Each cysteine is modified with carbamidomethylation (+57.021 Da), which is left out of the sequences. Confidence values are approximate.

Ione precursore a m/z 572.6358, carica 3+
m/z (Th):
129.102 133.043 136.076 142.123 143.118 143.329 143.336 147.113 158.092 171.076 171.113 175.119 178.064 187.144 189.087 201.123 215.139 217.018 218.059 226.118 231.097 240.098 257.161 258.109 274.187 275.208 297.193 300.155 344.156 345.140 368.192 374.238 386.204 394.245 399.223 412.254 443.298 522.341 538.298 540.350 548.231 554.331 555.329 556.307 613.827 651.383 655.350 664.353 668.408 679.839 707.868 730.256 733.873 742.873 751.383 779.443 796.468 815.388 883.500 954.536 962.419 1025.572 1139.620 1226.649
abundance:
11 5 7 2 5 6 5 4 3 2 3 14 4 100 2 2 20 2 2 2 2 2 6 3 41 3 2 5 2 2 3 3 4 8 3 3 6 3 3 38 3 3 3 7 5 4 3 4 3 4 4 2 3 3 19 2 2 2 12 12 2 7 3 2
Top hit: TLSSTSNAASQQPPAKK - 99%
Error: +0.3 ppm; Share of listed intensity explained: 63%; Cleavages seen: 14 of 16; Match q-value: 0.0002; Protein match: Uracil-DNA glycosylase (UNG1, A0A0F7SWY2); Organism: Phaffia rhodozyma; Observed mass: 1714.886 Da; Stretches of unproven order: T1-L2, P14-A15
Peaks accounted for:
y1+	147.113
y2+	275.208
y4+	443.298
y5+	540.350
y6+	668.408
y7+	796.468
y8+	883.500
y9+	954.536
y10+	1025.572
y11+	1139.620
y12+	1226.649
y12++	613.827
y13++	664.353
y14++	707.868
y15++	751.383
b2+	215.139
y1-H2O+	129.102
y6-NH3+	651.383
y7-NH3+	779.443
y13-H2O++	655.350
y15-NH3++	742.873
b9-H2O+	815.388
a2+	187.144
internal-ST-H2O	171.076
internal-ST	189.087
internal-LS	201.123
internal-QP	226.118
internal-PAK	297.193
internal-SQQ	344.156
internal-PPAK	394.245

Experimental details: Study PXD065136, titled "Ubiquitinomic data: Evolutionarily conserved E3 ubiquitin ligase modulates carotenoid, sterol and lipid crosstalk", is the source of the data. Sample origin: Phaffia rhodozyma. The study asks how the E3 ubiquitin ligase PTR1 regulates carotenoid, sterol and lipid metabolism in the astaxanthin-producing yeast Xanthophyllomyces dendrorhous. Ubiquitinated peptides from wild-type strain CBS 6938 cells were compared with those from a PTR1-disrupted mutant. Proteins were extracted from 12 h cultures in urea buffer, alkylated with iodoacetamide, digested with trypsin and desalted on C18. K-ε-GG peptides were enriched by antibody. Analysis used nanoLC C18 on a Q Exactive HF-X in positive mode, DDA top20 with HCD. Recorded for this sample: strain: CBS 6938; material: cells; time: 12 h culture; extract: K-ε-GG ubiquitin remnant peptide enrichment. The digesting enzyme was trypsin. Tandem mass spectra were obtained on Q Exactive HF-X by means of HCD fragmentation.